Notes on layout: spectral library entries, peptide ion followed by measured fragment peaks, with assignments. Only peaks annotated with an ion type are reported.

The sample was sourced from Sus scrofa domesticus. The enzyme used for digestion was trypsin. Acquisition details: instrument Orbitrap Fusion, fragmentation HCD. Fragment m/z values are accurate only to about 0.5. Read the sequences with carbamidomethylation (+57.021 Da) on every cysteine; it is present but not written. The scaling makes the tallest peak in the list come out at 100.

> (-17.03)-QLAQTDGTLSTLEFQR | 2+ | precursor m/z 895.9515
175.17[65] <y1+>
296.33[32] <b3+>
303.23[30] <y2+>
424.32[41] <b4+>
450.35[59] <y3+>
451.40[20] <y3+ 13C>
579.39[37] <y4+>
640.65[30] <b6+>
692.71[26] <y5+>
793.64[44] <y6+>
880.84[100] <y7+>
881.91[55] <y7+ 13C>
993.82[40] <y8+>
1094.97[27] <y9+>
1151.88[48] <y10+>
1152.95[32] <y10+ 13C>
1266.93[53] <y11+>
1268.10[49] <y11+ 13C>
1367.96[25] <y12+>
Reliability: almost certain

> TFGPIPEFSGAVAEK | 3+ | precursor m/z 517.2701
120.20[80] <Imm-F>
129.18[29] <y1-H2O+>
147.17[32] <y1+>
221.16[100] <a2+>
249.23[25] <b2+>
258.29[21] <y2-H2O+>
276.25[20] <y2+>
306.29[19] <b3+>
347.32[42] <y3+>
446.34[23] <y4+>
498.41[27] <b5-H2O+>
508.32[46] <b10-H2O++>
574.49[60] <y6+>
575.50[19] <y6+ 13C>
661.63[93] <y7+>
662.56[30] <y7+ 13C>
808.66[56] <y8+>
809.67[25] <y8+ 13C>
937.77[21] <y9+>
1034.83[19] <y10+>
1035.64[14] <y10+ 13C>
Reliability: almost certain